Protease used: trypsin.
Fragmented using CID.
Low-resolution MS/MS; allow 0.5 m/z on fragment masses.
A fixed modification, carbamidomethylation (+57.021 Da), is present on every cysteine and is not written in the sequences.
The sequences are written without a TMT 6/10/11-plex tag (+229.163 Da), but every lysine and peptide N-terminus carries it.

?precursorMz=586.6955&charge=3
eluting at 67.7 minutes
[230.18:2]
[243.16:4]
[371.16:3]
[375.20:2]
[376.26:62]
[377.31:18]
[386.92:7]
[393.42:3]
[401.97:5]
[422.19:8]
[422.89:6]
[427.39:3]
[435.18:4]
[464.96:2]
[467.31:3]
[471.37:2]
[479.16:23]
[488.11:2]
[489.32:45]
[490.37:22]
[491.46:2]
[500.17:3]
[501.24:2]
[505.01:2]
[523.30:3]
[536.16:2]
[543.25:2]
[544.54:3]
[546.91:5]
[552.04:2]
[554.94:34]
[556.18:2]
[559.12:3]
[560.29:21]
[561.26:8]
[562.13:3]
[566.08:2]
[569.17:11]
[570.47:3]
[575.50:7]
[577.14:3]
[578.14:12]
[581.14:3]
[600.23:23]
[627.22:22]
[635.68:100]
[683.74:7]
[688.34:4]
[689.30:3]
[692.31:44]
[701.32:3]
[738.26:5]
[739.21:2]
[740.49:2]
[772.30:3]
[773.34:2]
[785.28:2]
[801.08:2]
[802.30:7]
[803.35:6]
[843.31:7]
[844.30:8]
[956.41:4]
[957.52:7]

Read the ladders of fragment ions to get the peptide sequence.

The precursor has m/z 586.6955 and charge 3+, which gives a neutral mass of 1757.065 Da.

y series read C-terminus first; origin at water plus a proton (19.018):
y1 376.26: +357.24 = K(+229.16)
y2 489.32: +113.06 = L/I
y3 560.29: +70.97 = A
y4 688.34: +128.05 = Q
y5 802.30: +113.96 = N
Beyond the last y ion, up to the whole peptide (MH+): 955.77 = a gap, not read here

b ladder as read from the N-terminus, with a proton (1.007) as the base:
b? 701.32: +700.31 = maybe K(+229.16) + N, after taking off the terminal +229.16; order not shown
b? 772.30: +70.98 = A
b? 843.31: +71.01 = A
b? 956.41: +113.10 = L/I

That gives [700.31]AALNQALK; these steps do not settle the rest. I and L are not distinguished.

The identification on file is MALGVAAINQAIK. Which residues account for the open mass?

700.31 Da is [TMT6plex]-MALGV, whose residues add up to 700.414.
Calculated mass 1757.064 Da; observed 1757.065 Da.

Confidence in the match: near certain
Peaks accounted for: y1+ at 376.26 | y1+ isotope at 377.31 | b7++ at 422.19 | b8++ at 479.16 | y2+ at 489.32 | y3+ at 560.29 | y3+ isotope at 561.26 | b10++ at 600.23 | b11++ at 635.68 | y4+ at 688.34 | b12++ at 692.31 | b5+ at 701.32 | b6+ at 772.30 | y5+ at 802.30 | b7+ at 843.31 | b8+ at 956.41